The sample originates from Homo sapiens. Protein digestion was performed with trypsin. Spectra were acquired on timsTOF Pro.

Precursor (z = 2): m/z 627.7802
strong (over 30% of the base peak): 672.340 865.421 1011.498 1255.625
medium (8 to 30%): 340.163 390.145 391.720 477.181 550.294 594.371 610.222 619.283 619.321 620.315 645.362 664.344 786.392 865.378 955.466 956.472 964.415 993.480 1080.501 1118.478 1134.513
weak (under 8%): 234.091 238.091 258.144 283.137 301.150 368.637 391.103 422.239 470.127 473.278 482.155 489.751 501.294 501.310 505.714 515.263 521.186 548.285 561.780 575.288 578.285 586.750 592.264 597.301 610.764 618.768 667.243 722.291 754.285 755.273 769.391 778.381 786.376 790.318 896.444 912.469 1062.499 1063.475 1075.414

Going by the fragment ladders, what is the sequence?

The precursor, m/z 627.7802 with charge state 2+, has neutral mass 1253.546 Da.

y ladder from the C-terminus, baseline water + proton = 19.018:
y? 422.239: +403.221 = unidentified residues
y? 550.294: +128.055 = Q
y? 664.344: +114.050 = N
y? 778.381: +114.037 = N
y? 865.421: +87.040 = S
y? 993.480: +128.059 = Q
y? 1080.501: +87.021 = S
Between the last y ion and the whole peptide (MH+): 174.05 = C(+71.04)

b series (read from the N-terminus; start 1.007, a proton):
b? 390.145: +389.138 = unidentified residues
b? 477.181: +87.036 = S

Reading, N- to C-terminus: C(+71.04)SQSNNQ[403.221] (unresolved stretches are given as masses).

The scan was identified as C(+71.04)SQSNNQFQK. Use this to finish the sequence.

- FQK: calculated 403.222, observed 403.221
Whole peptide: calculated 1253.546 Da, measured 1253.546.

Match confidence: 99%
Assigned peaks: 865.421 is y_7, 1080.501 is y_9, 664.344 is y_5, 993.480 is y_8, 477.181 is b_4, 550.294 is y_4, 390.145 is b_3, 258.144 is y_2-NH3, 618.768 is precursor-H2O 2+, 422.239 is y_3, 234.091 is a_2, 778.381 is y_6, 1063.475 is y_9-NH3, 1062.499 is y_9-H2O